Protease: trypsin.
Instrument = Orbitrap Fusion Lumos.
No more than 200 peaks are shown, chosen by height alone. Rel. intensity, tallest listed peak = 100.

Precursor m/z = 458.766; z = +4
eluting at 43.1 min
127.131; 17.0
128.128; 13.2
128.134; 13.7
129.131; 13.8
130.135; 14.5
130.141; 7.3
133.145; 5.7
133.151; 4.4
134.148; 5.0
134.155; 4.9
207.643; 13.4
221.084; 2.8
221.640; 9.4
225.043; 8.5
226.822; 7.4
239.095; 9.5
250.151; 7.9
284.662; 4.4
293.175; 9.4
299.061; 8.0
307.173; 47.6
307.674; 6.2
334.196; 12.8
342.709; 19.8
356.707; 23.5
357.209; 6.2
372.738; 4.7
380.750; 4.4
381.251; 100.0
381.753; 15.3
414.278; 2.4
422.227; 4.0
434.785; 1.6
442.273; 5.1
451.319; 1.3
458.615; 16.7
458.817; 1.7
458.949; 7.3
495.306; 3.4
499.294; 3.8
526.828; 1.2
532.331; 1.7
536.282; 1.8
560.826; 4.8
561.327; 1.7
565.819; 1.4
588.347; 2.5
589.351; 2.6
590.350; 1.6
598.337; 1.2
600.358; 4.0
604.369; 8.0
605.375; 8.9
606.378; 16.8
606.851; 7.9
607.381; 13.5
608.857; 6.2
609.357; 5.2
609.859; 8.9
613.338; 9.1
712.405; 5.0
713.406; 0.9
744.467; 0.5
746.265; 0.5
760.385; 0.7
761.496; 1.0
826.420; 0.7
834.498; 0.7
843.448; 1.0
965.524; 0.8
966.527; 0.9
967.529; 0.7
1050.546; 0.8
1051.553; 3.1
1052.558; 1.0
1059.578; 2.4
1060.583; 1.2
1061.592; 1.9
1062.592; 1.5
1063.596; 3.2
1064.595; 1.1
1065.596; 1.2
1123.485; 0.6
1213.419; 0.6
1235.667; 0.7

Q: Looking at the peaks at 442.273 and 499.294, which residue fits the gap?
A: The separation is 57.021, consistent with glycine (G) at residue mass 57.021.

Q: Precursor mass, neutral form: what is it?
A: The neutral mass is 1831.035 Da, from (m/z − 1.00728) × 4.

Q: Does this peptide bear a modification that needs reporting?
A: Yes. Modification entry: a TMTpro tag on the N-terminus and a TMTpro tag on K10.

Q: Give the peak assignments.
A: 127.131 -> reporter ion | 128.128 -> reporter ion | 128.134 -> reporter ion | 129.131 -> reporter ion | 130.135 -> reporter ion | 130.141 -> reporter ion | 133.145 -> reporter ion | 133.151 -> reporter ion | 134.148 -> reporter ion | 134.155 -> reporter ion | 221.640 -> b_1(2+) | 250.151 -> b_2(2+) | 307.173 -> b_3(2+) | 307.674 -> b_3(2+)+i | 334.196 -> y_9(4+) | 356.707 -> b_4(2+) | 357.209 -> b_4(2+)+i | 372.738 -> y_4-17(2+) | 381.251 -> y_4(2+) | 381.753 -> y_4(2+)+i | 414.278 -> a_1 | 422.227 -> b_5(2+) | 442.273 -> b_1 | 495.306 -> y_6(2+) | 499.294 -> b_2 | 536.282 -> b_7(2+) | 560.826 -> y_7(2+) | 561.327 -> y_7(2+)+i | 613.338 -> b_3 | 712.405 -> b_4 | 713.406 -> b_4+i | 744.467 -> y_4-17 | 761.496 -> y_4 | 826.420 -> b_5-17 | 843.448 -> b_5

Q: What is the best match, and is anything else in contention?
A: (tmtpro)-HGNVMLDPGK(tmtpro)R 99%